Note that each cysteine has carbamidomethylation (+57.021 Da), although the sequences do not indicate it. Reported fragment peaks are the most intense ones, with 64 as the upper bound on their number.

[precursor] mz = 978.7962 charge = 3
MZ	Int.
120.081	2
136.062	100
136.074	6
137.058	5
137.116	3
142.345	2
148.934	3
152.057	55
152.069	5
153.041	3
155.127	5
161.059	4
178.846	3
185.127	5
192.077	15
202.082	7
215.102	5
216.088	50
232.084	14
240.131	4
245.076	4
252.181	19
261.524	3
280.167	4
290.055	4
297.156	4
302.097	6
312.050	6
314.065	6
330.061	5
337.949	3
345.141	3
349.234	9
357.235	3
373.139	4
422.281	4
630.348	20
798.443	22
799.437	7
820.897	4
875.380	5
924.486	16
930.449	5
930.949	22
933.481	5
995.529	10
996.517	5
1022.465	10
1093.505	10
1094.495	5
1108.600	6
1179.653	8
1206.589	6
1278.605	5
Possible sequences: unassigned

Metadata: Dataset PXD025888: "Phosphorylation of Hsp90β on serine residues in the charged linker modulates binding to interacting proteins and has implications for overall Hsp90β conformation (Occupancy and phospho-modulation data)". The origin of the sample is Homo sapiens. Instrument of acquisition: Orbitrap Fusion.